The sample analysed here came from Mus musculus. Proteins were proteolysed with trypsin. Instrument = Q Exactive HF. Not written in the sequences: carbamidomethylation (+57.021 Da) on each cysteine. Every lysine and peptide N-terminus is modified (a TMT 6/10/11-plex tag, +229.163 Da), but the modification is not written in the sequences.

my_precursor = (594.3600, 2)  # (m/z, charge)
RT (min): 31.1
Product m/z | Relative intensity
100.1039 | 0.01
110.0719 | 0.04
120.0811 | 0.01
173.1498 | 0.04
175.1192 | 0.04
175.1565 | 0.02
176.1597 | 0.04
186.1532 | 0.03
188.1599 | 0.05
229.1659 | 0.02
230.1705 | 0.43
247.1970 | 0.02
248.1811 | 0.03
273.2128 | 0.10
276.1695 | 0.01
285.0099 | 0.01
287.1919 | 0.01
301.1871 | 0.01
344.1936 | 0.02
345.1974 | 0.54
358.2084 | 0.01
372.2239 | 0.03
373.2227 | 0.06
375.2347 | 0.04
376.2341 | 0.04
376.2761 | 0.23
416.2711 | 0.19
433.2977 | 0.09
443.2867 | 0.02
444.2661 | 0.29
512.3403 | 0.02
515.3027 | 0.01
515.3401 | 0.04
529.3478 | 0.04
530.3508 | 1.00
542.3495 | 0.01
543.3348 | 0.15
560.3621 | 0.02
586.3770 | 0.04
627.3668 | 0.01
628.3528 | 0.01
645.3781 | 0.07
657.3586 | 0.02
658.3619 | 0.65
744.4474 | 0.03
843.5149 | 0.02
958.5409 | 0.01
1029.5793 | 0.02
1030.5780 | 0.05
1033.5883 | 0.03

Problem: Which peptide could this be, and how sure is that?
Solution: {"DVVDPGK": 0.99}

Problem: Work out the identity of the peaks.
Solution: 230.1705 is intact tag, 345.1974 is b1+, 376.2761 is y1+, 416.2711 is a2+, 433.2977 is y2+, 444.2661 is b2+, 512.3403 is y3-H2O+, 515.3401 is a3+, 530.3508 is y3+, 543.3348 is b3+, 627.3668 is y4-H2O+, 628.3528 is y4-NH3+, 645.3781 is y4+, 658.3619 is b4+, 744.4474 is y5+, 843.5149 is y6+